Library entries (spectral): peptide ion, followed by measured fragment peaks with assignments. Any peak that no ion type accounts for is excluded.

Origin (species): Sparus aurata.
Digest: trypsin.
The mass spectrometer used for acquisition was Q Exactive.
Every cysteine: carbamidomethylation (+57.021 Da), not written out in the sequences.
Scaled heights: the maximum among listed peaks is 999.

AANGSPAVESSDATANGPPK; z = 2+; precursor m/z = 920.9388
[169.0967, 595] [int PA]
[268.1647, 365] [int PAV]
[341.2164, 237] [y3]
[383.1637, 130] [b5-H2O]
[384.1496, 187] [b5-NH3]
[397.2074, 187] [int PAVE]
[398.2380, 330] [y4]
[484.2393, 148] [int PAVES]
[512.2821, 261] [y5]
[583.3198, 169] [y6]
[684.3682, 173] [y7]
[720.8501, 254] [y15^2]
[755.4028, 197] [y8]
[957.4628, 183] [y10]
[1044.4895, 631] [y11]
[1155.5210, 215] [y12-H2O]
[1173.5326, 695] [y12]
[1272.6012, 456] [y13]
[1343.6372, 241] [y14]
[1422.6869, 171] [y15-H2O]
[1440.6886, 999] [y15]
Estimated confidence: 99%

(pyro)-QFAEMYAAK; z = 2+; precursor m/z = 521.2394
[84.0443, 345] [a1]
[84.0808, 457] [imm. K-NH3]
[101.0706, 118] [imm. Q]
[102.0546, 522] [imm. E]
[104.0524, 273] [imm. M]
[120.0801, 999] [imm. F]
[129.1014, 688] [y1-H2O]
[130.0854, 354] [y1-NH3]
[136.0747, 391] [imm. Y]
[147.1117, 684] [y1]
[173.0908, 277] [int AE-CO]
[200.1378, 251] [y2-H2O]
[201.0854, 756] [int AE]
[201.1218, 123] [y2-NH3]
[218.1483, 569] [y2]
[231.1110, 750] [a2]
[235.1062, 112] [int YA]
[259.1057, 184] [b2]
[267.1149, 96] [int MY-CO]
[289.1848, 523] [y3]
[295.1085, 119] [int MY]
[302.1475, 174] [a3]
[330.1420, 301] [b3]
[332.1248, 70] [int AEM]
[366.1451, 239] [int MYA]
[452.2468, 506] [y4]
[459.1841, 252] [b4]
[583.2861, 708] [y5]
[694.3161, 199] [y6-H2O]
[712.3268, 287] [y6]
[783.3644, 154] [y7]
Estimated confidence: 99%